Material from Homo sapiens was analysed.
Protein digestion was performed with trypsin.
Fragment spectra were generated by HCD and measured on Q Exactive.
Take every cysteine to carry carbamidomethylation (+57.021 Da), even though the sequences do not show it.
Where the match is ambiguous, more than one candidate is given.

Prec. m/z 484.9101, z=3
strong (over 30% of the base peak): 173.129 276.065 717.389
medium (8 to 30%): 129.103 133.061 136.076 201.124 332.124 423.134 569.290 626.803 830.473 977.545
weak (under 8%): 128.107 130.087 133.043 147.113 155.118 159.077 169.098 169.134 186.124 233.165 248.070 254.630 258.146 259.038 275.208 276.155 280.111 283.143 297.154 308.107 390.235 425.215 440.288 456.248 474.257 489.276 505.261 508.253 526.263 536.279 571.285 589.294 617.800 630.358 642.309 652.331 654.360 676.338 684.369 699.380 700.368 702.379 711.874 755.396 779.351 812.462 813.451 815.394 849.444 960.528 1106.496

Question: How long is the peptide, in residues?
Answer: It has 12 residues.

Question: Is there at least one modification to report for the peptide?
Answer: Negative.

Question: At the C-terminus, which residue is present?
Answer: The residue is lysine (K).

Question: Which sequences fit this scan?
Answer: TVDCFISRPTEK (0.99)

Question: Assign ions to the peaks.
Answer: 129.10: y1-H2O, 130.09: y1-NH3, 133.04: immonium C(cam), 147.11: y1, 173.13: a2, 201.12: b2, 248.07: internal-DC-CO, 258.15: y2-H2O, 276.07: internal-DC, 276.16: y2, 280.11: internal-CF-CO, 308.11: internal-CF, 423.13: internal-DCF, 456.25: y4-H2O, 474.26: y4, 489.28: y8++, 569.29: y9++, 617.80: y10-H2O++, 626.80: y10++, 630.36: y5, 676.34: y11++, 699.38: y6-H2O, 700.37: y6-NH3, 717.39: y6, 812.46: y7-H2O, 813.45: y7-NH3, 830.47: y7, 977.55: y8

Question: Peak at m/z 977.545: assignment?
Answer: The peak at m/z 977.545 is y8: the last 8 residues (FISRPTEK), charge 1+.

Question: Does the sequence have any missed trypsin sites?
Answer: Missed cleavages: none.